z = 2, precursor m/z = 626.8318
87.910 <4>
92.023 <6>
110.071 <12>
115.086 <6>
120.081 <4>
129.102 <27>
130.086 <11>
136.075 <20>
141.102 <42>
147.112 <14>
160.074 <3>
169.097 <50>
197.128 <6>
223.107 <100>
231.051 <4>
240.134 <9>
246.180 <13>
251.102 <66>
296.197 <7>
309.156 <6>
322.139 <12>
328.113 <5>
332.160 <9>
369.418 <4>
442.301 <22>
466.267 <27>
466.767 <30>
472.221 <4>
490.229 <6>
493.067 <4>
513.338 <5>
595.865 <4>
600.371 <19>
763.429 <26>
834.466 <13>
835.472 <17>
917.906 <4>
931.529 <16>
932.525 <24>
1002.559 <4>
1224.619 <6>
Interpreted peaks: y1 147.112, y2 246.180, y4 442.301, y5 513.338, y6 600.371, y7 763.429, y8 834.466, y9 931.529, y9^2+ 466.267, y10 1002.559, b2 251.102, b3 322.139, b5 490.229, y1-H2O 129.102, y1-NH3 130.086, b5-H2O 472.221, a2 223.107, int AP-CO 141.102, int AP 169.097, int PV 197.128, int APA 240.134, int PVV 296.197, int YAP 332.160, immonium Y 136.075, y9^2+ M+1 466.767
Candidates, best first: {"SYAPAYSAPVVK": "very high"}
Monoisotopic mass: 1251.6499 Da | Mass error: -0.7 ppm | Matched intensity: 83% | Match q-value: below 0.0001 | From protein: Cuticle protein 12.5-like (LOC103511709, A0A1S3D5E8) | Observed mass: 1251.649 Da

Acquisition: Organism(s): Diaphorina citri. enzyme=trypsin. MS/MS acquired on Q Exactive.